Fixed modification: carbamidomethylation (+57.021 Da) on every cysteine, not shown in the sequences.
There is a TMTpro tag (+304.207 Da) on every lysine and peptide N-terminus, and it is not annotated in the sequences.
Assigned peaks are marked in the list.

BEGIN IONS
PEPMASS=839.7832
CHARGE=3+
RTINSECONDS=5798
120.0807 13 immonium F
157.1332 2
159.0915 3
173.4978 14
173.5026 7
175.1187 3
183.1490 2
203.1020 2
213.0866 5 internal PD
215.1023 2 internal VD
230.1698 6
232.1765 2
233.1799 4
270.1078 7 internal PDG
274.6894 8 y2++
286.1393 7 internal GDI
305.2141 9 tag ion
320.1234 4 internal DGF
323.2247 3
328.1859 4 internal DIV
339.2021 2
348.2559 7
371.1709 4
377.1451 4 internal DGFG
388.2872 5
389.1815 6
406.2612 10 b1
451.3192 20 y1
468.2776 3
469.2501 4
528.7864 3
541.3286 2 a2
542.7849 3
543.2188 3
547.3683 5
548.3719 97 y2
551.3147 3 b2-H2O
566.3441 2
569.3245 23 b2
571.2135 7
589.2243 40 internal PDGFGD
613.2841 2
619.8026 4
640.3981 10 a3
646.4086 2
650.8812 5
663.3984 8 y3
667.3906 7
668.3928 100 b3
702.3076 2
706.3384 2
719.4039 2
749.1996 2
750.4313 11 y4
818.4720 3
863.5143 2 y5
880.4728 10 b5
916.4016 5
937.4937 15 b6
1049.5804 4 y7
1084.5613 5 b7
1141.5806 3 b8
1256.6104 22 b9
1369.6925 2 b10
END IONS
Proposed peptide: TYVPDGFGDIVDALSDPK (firm, 99%)
Modified residues: only the fixed ones
Bonds covered: 15 of 17

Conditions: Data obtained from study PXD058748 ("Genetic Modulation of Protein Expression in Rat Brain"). This one is from Rattus norvegicus. Conditions of this sample: material: whole brain. Protease for the digest: trypsin. Instrument = Orbitrap Fusion; fragmentation = HCD.